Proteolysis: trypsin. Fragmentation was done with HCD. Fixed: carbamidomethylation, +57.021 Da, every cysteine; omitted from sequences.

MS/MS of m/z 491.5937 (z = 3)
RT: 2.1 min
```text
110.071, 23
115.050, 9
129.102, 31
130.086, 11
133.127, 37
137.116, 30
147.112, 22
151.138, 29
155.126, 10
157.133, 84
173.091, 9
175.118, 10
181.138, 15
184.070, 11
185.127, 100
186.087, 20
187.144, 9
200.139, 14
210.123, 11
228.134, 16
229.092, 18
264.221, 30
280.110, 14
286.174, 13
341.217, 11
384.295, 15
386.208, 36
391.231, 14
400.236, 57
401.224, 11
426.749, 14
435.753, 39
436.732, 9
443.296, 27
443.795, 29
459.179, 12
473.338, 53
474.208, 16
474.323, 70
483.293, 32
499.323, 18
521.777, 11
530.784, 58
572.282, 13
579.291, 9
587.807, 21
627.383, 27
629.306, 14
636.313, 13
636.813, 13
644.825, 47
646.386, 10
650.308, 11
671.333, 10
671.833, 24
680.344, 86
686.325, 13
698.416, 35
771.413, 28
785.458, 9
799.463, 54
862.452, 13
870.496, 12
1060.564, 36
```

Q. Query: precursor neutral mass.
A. Evaluating 3 × (m/z − 1.00728) gives 1471.759 Da.

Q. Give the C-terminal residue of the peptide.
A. Lysine, i.e. K.

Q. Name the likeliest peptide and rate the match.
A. {"IANNPTTDKENKK": "secure"}

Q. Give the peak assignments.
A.
| m/z | ion |
|---|---|
| 129.102 | y1-H2O |
| 130.086 | y1-NH3 |
| 147.112 | y1 |
| 157.133 | a2 |
| 185.127 | b2 |
| 521.777 | y9-H2O^2+ |
| 530.784 | y9^2+ |
| 579.291 | y10-NH3^2+ |
| 587.807 | y10^2+ |
| 636.313 | y11-NH3^2+ |
| 636.813 | y11-NH3^2+ M+1 |
| 644.825 | y11^2+ |
| 646.386 | y5 |
| 671.333 | y12-H2O^2+ |
| 671.833 | y12-NH3^2+ |
| 680.344 | y12^2+ |
| 862.452 | y7 |
| 1060.564 | y9 |

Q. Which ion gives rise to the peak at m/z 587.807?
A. The ion y10^2+ gives the peak at m/z 587.807; it corresponds to the last 10 residues (NPTTDKENKK), charge 2+.

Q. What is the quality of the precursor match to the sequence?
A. The mass error is -2.6 ppm, as the calculated m/z is 491.5950.

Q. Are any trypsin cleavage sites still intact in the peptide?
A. 2 left uncut: after K9 and K12.

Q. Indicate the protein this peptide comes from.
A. Guanine nucleotide exchange factor VAV3 (VAV3, Q9UKW4), residues 452 to 464.